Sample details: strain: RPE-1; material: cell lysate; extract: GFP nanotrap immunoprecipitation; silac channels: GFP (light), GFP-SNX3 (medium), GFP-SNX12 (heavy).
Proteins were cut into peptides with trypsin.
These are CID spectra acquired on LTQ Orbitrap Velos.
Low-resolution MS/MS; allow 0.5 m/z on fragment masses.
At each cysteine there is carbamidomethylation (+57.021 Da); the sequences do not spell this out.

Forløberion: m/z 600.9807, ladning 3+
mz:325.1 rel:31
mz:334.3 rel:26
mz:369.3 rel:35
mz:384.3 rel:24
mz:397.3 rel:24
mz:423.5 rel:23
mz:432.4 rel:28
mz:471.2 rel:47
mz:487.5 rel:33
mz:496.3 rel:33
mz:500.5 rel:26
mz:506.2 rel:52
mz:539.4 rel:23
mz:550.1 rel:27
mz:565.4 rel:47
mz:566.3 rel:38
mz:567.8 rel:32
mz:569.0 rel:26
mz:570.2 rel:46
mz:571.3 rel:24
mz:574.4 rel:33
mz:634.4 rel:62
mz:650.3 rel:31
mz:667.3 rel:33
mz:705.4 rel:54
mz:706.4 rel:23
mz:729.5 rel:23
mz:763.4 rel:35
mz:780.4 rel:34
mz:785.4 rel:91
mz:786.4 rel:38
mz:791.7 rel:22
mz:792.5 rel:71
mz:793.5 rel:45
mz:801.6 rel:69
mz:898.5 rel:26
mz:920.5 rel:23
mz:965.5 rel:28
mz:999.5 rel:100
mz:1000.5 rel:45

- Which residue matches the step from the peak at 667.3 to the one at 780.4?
  With a residue mass of 113.1, leucine or isoleucine (L/I) matches the gap of 113.1.

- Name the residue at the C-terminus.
  Arginine (R).

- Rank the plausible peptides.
    QQR[Label:13C(6)15N(4)]EDITQSAQHALR[Label:13C(6)15N(4)], probability 99%

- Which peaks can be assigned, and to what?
  334.3 -> b(5)++, 369.3 -> y(3), 432.4 -> b(7)-H2O++, 506.2 -> y(4), 567.8 -> y(10)++, 634.4 -> y(5), 667.3 -> b(5), 705.4 -> y(6), 706.4 -> y(6) M+1, 763.4 -> b(6)-NH3, 780.4 -> b(6), 792.5 -> y(7), 793.5 -> y(7) M+1, 920.5 -> y(8)

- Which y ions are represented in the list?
  y3, y4, y5, y6, y7, y8 and y10.

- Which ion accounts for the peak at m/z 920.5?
  The peak at m/z 920.5 is assigned to y(8), which represents the last 8 residues (QSAQHALR), charge 1+.

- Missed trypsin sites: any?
  Missed sites: 0.

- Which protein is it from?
  Interleukin enhancer-binding factor 3 (ILF3, Q12906), residues 309 to 323.